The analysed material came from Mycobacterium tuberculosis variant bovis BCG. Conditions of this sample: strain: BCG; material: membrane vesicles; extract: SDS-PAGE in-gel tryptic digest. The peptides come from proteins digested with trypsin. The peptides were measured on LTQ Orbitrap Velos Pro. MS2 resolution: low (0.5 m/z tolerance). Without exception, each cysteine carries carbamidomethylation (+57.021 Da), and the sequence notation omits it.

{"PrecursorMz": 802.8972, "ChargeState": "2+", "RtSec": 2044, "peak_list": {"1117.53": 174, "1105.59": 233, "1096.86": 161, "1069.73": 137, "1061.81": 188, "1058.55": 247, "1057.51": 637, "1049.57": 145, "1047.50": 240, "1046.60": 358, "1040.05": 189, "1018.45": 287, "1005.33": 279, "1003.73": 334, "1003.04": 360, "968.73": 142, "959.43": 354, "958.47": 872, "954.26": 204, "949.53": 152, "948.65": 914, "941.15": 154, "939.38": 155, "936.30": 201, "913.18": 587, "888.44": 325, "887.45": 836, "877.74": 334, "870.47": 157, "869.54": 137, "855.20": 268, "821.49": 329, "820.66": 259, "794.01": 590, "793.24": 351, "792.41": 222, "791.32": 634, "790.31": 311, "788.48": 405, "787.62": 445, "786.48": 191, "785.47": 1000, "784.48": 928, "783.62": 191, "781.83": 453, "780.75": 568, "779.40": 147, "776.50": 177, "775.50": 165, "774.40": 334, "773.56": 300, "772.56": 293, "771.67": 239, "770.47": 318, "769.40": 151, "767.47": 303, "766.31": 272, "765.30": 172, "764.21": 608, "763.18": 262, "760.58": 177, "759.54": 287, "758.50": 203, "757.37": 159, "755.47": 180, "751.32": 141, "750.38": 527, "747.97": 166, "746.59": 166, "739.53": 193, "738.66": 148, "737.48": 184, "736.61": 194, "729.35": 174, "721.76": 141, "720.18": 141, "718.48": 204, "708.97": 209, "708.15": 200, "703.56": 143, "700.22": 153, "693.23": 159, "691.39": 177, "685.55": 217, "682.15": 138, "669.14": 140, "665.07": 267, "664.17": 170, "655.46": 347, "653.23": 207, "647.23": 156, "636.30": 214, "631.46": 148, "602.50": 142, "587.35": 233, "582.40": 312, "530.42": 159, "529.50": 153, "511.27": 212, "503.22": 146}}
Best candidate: FGEDVVAHYLNNAR
Estimated probability: 99%
Lower-ranked matches: nothing close
Molecular formula: C71H105N21O22; Share of listed intensity explained: 18%; Backbone bonds with an ion: 5 of 13; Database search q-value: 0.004; Protein's organism: Mycobacterium tuberculosis
Peak annotations:
587.35,y5
750.38,y6
887.45,y7
958.47,y8
1057.51,y9
647.23,b6
1018.45,b9
794.01,parent-H2O++
751.32,y6 isotope
888.44,y7 isotope
959.43,y8 isotope
1058.55,y9 isotope